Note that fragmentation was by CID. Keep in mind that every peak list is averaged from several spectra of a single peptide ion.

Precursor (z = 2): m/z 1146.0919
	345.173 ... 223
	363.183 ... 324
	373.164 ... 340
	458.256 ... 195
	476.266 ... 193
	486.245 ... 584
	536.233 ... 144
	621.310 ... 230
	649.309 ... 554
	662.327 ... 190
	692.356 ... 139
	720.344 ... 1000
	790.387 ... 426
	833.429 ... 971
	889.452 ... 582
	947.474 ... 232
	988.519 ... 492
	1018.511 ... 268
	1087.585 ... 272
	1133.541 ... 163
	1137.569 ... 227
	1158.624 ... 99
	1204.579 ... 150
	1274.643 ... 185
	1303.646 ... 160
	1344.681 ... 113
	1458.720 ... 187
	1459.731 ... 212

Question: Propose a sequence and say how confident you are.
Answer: ASDVIYAINADAVVVQDAISEK
Estimated confidence: 99%

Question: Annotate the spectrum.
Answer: 720.344 is b(7), 833.429 is b(8), 486.245 is b(5), 889.452 is y(8), 649.309 is b(6), 988.519 is y(9), 790.387 is y(7), 373.164 is b(4), 363.183 is y(3), 1087.585 is y(10), 1018.511 is b(10), 947.474 is b(9), 621.310 is a(6), 1137.569 is prec-NH3(2+), 345.173 is y(3)-H2O, 1459.731 is y(14) 13C, 458.256 is y(4)-H2O, 476.266 is y(4), 662.327 is y(6), 1458.720 is y(14), 1133.541 is b(11), 1303.646 is b(13), 1204.579 is b(12), 692.356 is a(7), 1344.681 is y(13), 1158.624 is y(11)

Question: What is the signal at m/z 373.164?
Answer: m/z 373.164 corresponds to b(4), i.e. the first 4 residues (ASDV), charge 1+.

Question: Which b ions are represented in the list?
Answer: b4, b5, b6, b7, b8, b9, b10, b11, b12 and b13.